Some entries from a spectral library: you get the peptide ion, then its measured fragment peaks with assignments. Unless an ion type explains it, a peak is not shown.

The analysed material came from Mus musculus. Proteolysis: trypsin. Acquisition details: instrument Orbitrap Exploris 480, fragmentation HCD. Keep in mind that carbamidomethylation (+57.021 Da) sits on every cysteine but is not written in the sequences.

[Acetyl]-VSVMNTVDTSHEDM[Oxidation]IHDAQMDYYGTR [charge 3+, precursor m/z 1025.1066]
110.071 21 Imm-H
114.091 23 a1
142.086 17 b1
159.113 21 internal SV-CO
175.119 10 y1
187.108 13 internal SV
211.107 16 b2-H2O
216.099 8 internal NT
229.118 59 b2
246.091 7 internal MN
300.190 16 a3
310.176 100 b3-H2O
328.187 99 b3
333.188 11 y3
347.136 8 internal MNT
459.229 23 b4
656.310 13 b6-H2O
659.313 46 y5
674.312 22 b6
678.784 25 y11^2
774.346 12 y6
905.382 13 y7
949.068 11 y24^3
999.397 13 y16^2
1019.117 9 precursor-H2O^3
1033.429 18 y8
1042.920 8 y17^2
1043.421 13 y17^2 isotope
1093.463 21 y18^2
1104.479 26 y9
1118.965 10 y19-CH4SO^2
1119.459 16 y19-CH4SO^2 isotope
1142.455 9 y19-NH3^2
1150.968 53 y19^2
1168.498 11 y20-CH4SO^2
1200.498 42 y20^2
1219.512 37 y10
1242.525 9 y21-NH3^2
1243.024 14 y21-NH3^2 isotope
1251.026 29 y21^2
1299.037 10 y22-H2O^2
1299.538 19 y22-NH3^2
1300.037 33 y22-NH3^2 isotope
1308.048 45 y22^2
1356.555 21 y11
1364.566 10 y23-H2O^2
1365.056 29 y23-NH3^2
1373.564 67 y23^2
Confidence: 99%

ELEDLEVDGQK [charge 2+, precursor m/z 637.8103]
129.102 22 y1-H2O
130.086 13 y1-NH3
147.113 27 y1
201.124 7 internal DL-CO
215.139 100 a2
225.124 34 b2-H2O
227.066 6 internal ED-H2O
229.117 5 internal DL
243.134 35 b2
245.077 24 internal ED
315.167 7 y3-NH3
332.193 36 y3
340.148 5 internal LED-H2O
354.166 18 b3-H2O
358.162 12 internal LED
372.174 4 b3
447.220 40 y4
469.192 39 b4-H2O
487.202 8 b4
546.288 45 y5
582.278 7 b5-H2O
657.321 14 y6-H2O
675.331 68 y6
788.416 43 y7
903.442 66 y8
1014.473 13 y9-H2O
1032.486 67 y9
Confidence: 99%

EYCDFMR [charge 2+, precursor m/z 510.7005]
120.081 55 Imm-F
133.043 70 Imm-C(cam)
136.076 82 Imm-Y
175.119 62 y1
265.118 46 a2
275.104 17 b2-H2O
289.133 8 y2-NH3
306.160 28 y2
364.647 16 y5^2
435.133 10 b3-H2O
453.228 56 y3
550.156 8 b4-H2O
568.255 80 y4
711.262 10 y5-NH3
728.285 100 y5
Confidence: 99%